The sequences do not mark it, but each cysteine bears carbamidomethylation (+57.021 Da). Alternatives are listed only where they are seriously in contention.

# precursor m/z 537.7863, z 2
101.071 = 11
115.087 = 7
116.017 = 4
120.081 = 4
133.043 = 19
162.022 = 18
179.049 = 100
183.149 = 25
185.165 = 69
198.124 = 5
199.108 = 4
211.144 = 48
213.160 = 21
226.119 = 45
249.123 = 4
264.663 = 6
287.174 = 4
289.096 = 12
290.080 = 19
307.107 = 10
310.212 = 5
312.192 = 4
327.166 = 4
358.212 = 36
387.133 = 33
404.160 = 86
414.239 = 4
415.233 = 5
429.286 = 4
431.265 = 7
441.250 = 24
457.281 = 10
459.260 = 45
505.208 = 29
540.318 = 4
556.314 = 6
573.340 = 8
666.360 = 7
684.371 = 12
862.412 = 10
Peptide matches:
1) VIPLFTPQC, 0.99
Error: +0.1 ppm
Precursor neutral mass: 1073.558 Da
Stretches of unproven order: V1-I2, L4-F5
Peaks accounted for:
* 179.049 = y1
* 404.160 = y3
* 185.165 = a2
* 211.144 = internal IP
* 459.260 = internal PLFT
* 226.119 = internal PQ
* 358.212 = internal PLF
* 387.133 = y3-NH3
* 505.208 = y4
* 183.149 = internal IP-CO
* 213.160 = b2
* 290.080 = y2-NH3
* 133.043 = imm. C(cam)
* 289.096 = y2-H2O
* 684.371 = internal PLFTPQ
* 101.071 = imm. Q
* 862.412 = y7
* 307.107 = y2
* 556.314 = internal PLFTP
* 310.212 = b3
* 198.124 = internal PQ-CO
* 327.166 = internal TPQ
* 249.123 = internal FT
* 120.081 = imm. F
* 199.108 = internal TP

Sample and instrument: Sample: Homo sapiens. Conditions of this sample: method: Q Exactive, LC-MS/MS. The data were collected using HCD fragmentation.